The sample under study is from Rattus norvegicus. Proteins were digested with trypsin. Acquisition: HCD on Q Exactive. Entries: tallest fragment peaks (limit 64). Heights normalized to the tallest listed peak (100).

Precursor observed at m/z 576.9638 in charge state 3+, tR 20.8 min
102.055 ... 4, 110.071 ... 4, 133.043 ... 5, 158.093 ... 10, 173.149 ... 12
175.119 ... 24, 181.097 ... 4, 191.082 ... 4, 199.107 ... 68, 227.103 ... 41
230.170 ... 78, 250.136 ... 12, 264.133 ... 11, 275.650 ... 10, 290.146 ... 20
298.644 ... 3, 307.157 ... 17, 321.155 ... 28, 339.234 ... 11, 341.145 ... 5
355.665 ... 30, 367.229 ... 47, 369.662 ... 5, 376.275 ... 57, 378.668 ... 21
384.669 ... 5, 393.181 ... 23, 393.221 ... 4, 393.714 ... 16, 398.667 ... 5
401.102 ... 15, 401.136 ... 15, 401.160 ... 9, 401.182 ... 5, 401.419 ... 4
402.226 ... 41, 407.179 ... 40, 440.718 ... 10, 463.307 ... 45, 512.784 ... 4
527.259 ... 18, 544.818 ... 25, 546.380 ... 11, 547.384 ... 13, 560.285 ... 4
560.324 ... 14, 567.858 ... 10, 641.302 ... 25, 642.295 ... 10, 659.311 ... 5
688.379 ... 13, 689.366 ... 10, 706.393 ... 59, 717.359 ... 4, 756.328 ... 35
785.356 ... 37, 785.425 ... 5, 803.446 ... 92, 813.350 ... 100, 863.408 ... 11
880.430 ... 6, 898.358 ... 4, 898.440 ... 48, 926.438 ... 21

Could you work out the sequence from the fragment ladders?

The precursor ion (m/z 576.9638, charge 3+) has a neutral mass of 1727.870 Da.

In the y series, reading runs from the C-terminus and begins at water plus a proton (19.018):
y1 376.275: +357.257 = K(+229.16)
y2 463.307: +87.032 = S
y4 706.393: +243.086 = possibly D + Q, or E + N, or G + W (order not shown)
y5 803.446: +97.053 = P
From the final y ion to the full peptide (MH+): 925.43 = a gap (residues unknown)

Here is the b series, read from the N-terminus and starting from a proton (1.007):
b1 367.229: +366.222 = H with the terminal +229.16
b2 527.259: +160.030 = C(+57.02)
b3 641.302: +114.043 = N
b4 756.328: +115.026 = perhaps D
b5 813.350: +57.022 = G
b6 926.438: +113.088 = L/I

Result: (+229.16)-HC(+57.02)N{115.026}GLP{243.086}SK(+229.16), incomplete where a mass is shown. Read L as L or I.

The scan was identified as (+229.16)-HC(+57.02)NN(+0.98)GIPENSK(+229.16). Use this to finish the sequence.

N(+0.98) accounts for the 115.026 gap (calc. 115.027).
EN accounts for the 243.086 gap (calc. 243.086).
Peptide mass: 1727.867 Da (calculated).

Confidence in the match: 0.99
Matched peaks:
813.350: b5
803.446: y5
230.170: intact tag
199.107: int PE-CO
706.393: y4
376.275: y1
898.440: a6
367.229: b1
463.307: y2
402.226: y5++
227.103: int PE
407.179: b5++
785.356: a5
756.328: b4
321.155: b3++
641.302: b3
378.668: b4++
926.438: b6
527.259: b2
393.714: y5-NH3++
560.324: y3-NH3
688.379: y4-H2O
339.234: a1
264.133: b2++
689.366: y4-NH3
369.662: b4-H2O++
133.043: imm C(cam)
341.145: int PEN
398.667: b5-NH3++
393.221: y5-H2O++
110.071: imm H
102.055: imm E